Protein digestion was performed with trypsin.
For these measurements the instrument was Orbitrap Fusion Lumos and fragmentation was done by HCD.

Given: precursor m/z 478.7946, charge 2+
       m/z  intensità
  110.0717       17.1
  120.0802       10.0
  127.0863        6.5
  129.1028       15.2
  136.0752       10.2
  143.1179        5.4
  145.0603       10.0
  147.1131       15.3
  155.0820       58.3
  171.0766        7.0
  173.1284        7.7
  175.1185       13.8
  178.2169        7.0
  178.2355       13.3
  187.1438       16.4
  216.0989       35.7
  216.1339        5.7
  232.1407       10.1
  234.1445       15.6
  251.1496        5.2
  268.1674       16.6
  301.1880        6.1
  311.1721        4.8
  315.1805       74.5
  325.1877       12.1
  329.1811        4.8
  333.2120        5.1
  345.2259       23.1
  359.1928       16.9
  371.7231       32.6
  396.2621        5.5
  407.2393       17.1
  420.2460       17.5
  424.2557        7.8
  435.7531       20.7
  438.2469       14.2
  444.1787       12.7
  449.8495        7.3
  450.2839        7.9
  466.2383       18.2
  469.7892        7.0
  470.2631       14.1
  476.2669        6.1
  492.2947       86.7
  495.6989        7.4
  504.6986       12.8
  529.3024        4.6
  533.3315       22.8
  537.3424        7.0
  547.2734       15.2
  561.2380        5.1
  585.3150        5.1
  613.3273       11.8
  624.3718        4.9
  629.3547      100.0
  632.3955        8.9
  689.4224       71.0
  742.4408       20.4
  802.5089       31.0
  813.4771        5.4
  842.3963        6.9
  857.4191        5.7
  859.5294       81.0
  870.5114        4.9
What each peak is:
a2	127.0863
y1-H2O	129.1028
y1	147.1131
b2	155.0820
y2-H2O	216.1339
y2	234.1445
b3	268.1674
b4	325.1877
y3	333.2120
a5	396.2621
y4	420.2460
b5	424.2557
p-H2O++	469.7892
y5	533.3315
b6	537.3424
b7	624.3718
y6	632.3955
y7	689.4224
y8	802.5089
y9	859.5294
Ranked matches: {"PGIGVISVSK": "almost certain"}
Molecular formula: C43H77N11O13
Monoisotopic mass: 955.5702 Da
Mass error: +4.6 ppm
Intensity explained: 36%
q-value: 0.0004
Precursor neutral mass: 955.575 Da